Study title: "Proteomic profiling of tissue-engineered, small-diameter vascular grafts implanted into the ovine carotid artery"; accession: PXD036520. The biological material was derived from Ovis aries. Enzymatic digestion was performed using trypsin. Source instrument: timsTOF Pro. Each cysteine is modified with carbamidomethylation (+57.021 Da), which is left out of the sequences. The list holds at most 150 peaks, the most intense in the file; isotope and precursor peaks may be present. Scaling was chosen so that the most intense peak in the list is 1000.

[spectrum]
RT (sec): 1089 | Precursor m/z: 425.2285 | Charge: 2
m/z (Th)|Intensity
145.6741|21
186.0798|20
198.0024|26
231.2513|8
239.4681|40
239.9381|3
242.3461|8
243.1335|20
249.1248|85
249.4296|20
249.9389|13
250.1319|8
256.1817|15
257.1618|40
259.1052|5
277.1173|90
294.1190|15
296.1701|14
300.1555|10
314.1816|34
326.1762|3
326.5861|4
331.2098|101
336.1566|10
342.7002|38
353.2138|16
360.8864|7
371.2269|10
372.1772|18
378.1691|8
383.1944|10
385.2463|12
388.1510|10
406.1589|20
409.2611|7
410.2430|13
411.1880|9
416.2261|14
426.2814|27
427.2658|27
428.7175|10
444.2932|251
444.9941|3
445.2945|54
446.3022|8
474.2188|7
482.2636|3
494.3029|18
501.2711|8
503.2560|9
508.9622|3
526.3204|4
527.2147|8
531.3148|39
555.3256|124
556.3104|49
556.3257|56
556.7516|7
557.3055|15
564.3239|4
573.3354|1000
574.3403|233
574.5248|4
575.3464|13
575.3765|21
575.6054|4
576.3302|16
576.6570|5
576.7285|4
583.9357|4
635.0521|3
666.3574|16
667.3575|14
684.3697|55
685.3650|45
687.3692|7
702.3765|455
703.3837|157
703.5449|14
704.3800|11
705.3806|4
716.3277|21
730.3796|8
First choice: FEELGVR [0.99]
Molecular formula: C38H60N10O12
Bonds covered: 4 of 6
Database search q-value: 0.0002
Measured neutral mass: 848.442 Da
Ions assigned:
- int. EL, 243.1335
- a2, 249.1248
- y2-NH3, 257.1618
- b2-H2O, 259.1052
- b2, 277.1173
- int. ELG, 300.1555
- y3-NH3, 314.1816
- y3, 331.2098
- int. EEL, 372.1772
- a3, 378.1691
- b3-H2O, 388.1510
- b3, 406.1589
- precursor-H2O++, 416.2261
- y4-H2O, 426.2814
- y4-NH3, 427.2658
- y4, 444.2932
- y4 M+1, 445.2945
- y4 M+2, 446.3022
- y5-H2O, 555.3256
- y5-NH3, 556.3104
- y5-H2O M+1, 556.3257
- y5, 573.3354
- y5 M+1, 574.3403
- y5 M+2, 575.3464
- y6-H2O, 684.3697
- y6, 702.3765
- y6 M+1, 703.3837